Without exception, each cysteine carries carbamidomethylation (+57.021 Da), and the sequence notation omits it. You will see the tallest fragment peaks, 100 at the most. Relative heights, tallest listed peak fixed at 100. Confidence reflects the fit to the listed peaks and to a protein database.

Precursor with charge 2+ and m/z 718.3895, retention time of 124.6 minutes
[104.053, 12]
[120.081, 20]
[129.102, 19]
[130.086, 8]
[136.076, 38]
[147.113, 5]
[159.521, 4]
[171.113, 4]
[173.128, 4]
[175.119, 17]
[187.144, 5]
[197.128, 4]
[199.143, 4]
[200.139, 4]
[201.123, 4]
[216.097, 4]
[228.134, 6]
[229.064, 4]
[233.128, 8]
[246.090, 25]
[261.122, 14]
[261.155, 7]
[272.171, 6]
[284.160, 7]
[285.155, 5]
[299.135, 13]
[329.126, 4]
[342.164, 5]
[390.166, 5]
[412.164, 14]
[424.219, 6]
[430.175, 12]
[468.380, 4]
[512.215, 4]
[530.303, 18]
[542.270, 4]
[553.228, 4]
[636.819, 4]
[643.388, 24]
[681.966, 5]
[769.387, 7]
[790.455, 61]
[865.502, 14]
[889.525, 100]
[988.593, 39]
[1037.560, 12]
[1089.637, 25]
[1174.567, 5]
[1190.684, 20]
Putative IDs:
  MNTTVVFINQIR (confident)
Mods: none
Chemical formula: C63H106N18O18S
Calculated mass: 1434.7653 Da
Intensity explained: 63%
From protein: Protein RecA (recA, B9L7U2)
Neutral mass: 1434.764 Da
Ion assignments: immonium M 104.05; immonium F 120.08; internal TV-CO 173.13; y1 175.12; internal VV 199.14; internal IN-CO 200.14; internal TV 201.12; internal NT 216.10; internal IN 228.13; b2-NH3 229.06; b2 246.09; b3-H2O 329.13; b4-H2O 430.18; y4 530.30; y5 643.39; y6 790.46; y7 889.53; y8 988.59; y9 1089.64; y10 1190.68

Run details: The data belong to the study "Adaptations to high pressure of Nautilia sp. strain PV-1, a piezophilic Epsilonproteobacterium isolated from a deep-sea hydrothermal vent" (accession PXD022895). Organism: Nautilia sp. PV-1. Sample conditions: strain: PV-1; material: cells; genome: NZ_CP026530. Protease: trypsin. Data acquired on Q Exactive HF.